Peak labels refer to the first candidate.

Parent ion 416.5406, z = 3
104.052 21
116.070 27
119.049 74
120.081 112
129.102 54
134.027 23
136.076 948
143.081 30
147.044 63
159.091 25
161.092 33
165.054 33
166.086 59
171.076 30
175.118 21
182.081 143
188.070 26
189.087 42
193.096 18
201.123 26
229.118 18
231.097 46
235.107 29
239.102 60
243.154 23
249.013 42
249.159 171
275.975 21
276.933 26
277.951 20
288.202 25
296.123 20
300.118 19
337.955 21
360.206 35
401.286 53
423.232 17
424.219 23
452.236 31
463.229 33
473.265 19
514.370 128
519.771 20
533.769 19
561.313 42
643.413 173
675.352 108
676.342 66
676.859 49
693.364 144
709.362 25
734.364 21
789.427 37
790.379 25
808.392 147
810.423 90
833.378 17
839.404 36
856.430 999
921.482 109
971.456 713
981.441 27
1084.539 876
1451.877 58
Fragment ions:
y1 +Y: 182.081
y2 +G: 239.102
y3 +G: 296.123
y4 +K: 424.219
y6 +RE: 709.362
y7 +F: 856.430
y8 +D: 971.456
y9 +L: 1084.539
b9++: 533.769
y7-NH3: 839.404
a2: 249.159
int LD-CO: 201.123
int LD: 229.118
int FREK: 561.313
F immonium: 120.081
Y immonium: 136.076
Sequences that fit:
1. YLDFREKGGY (prob. 0.99)
PTMs: none | Elemental formula: C58H82N14O17 | Intensity explained: 65% | Cleavages seen: 8 of 9 | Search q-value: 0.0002 | Precursor neutral mass: 1246.600 Da | Stretches of unproven order: R5-E6

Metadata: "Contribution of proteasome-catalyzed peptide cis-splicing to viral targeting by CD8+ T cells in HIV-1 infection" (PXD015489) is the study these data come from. Biological source: Homo sapiens. Sample details: strain: C8166; material: T cell line cells; treatment: HIV-1 IIIB infection; extract: HLA class I-bound peptides (W6/32 immunoprecipitation). Sample preparation did not include digestion with a protease. Source instrument: Orbitrap Fusion Lumos.